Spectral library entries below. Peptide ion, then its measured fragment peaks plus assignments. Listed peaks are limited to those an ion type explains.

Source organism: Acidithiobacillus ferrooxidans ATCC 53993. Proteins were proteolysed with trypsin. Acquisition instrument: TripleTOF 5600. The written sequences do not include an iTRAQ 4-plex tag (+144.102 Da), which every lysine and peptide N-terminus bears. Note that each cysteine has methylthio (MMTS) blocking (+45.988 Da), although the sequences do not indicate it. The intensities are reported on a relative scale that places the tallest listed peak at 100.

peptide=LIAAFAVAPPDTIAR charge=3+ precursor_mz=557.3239
-----
* 120.0831  12 = imm F
* 158.0928  2 = y1-NH3
* 175.1207  7 = y1
* 229.1297  7 = y2-NH3
* 230.2015  11 = a1
* 246.1582  4 = y2
* 258.1941  31 = b1
* 310.1395  6 = int(PPD)
* 343.2803  6 = a2
* 359.2401  3 = y3
* 371.2755  29 = b2
* 411.1860  7 = int(PPDT)
* 414.3181  7 = a3
* 442.3107  74 = b3
* 460.2826  40 = y4
* 470.2562  2 = y9++
* 485.3521  6 = a4
* 513.3503  100 = b4
* 524.2676  4 = int(PPDTI)
* 575.3071  16 = y5
* 595.2998  3 = int(PPDTIA)
* 632.4236  13 = a5
* 655.3315  5 = y6-NH3
* 660.4118  47 = b5
* 672.3618  52 = y6
* 731.4488  27 = b6
* 751.3984  3 = y7-H2O
* 752.3942  8 = y7-NH3
* 769.4078  65 = y7
* 840.4595  15 = y8
* 939.5142  3 = y9
-----
Certainty: confident

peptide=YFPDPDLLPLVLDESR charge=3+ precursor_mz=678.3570
-----
* 120.0831  22 = imm F
* 175.1174  13 = y1
* 183.1486  19 = int(LP-CO)
* 211.1410  16 = int(LP)
* 262.1488  15 = y2
* 280.1796  10 = a1
* 308.1758  32 = b1
* 373.1857  12 = y3-H2O
* 391.1861  24 = y3
* 455.2360  29 = b2
* 667.3187  56 = b4
* 718.3664  34 = y6
* 831.4546  22 = y7
* 879.3963  55 = b6
* 928.4990  100 = y8
-----
Certainty: confident

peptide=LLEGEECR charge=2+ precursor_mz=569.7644
-----
* 175.1219  25 = y1
* 230.1998  17 = a1
* 258.1945  33 = b1
* 316.1118  17 = int(EGE)
* 324.1135  47 = y2
* 453.1569  13 = y3
* 472.3175  16 = a3
* 500.3184  27 = b3
* 557.3408  22 = b4
* 639.2226  57 = y5
* 658.3897  10 = a5
* 686.3734  22 = b5
* 768.2624  46 = y6
* 881.3501  100 = y7
-----
Certainty: confident